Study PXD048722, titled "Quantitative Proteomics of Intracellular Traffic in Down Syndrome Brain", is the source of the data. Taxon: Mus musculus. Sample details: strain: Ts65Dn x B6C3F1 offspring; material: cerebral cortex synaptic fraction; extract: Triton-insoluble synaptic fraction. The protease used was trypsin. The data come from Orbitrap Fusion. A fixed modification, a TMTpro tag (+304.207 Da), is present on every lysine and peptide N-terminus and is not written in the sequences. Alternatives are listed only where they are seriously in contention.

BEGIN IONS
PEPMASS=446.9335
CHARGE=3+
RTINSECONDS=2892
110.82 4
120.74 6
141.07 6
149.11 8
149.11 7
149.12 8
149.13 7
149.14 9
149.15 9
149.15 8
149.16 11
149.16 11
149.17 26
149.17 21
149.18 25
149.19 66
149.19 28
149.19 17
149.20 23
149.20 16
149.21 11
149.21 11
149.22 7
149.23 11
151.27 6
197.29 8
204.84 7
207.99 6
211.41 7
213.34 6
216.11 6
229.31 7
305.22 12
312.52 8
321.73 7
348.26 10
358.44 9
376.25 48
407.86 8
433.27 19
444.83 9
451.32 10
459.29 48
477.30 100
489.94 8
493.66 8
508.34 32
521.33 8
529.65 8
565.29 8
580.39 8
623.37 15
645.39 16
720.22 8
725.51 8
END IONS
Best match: ATPAADGK
How sure: high
Modified residues: only the fixed ones; Elemental formula: C46[13C]14H101N11[15N]4O18; Theoretical neutral mass: 1337.7800 Da; Error: -1.0 ppm; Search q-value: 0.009; From protein: Cell cycle exit and neuronal differentiation protein 1 (Cend1, Q9JKC6); Organism: Mus musculus; Order taken from the database: P3-A4
What each peak is: intact tag 305.22 | a1 348.26 | b1 376.25 | y1 451.32 | b2-H2O 459.29 | b2 477.30 | y2 508.34 | y3 623.37 | b4 645.39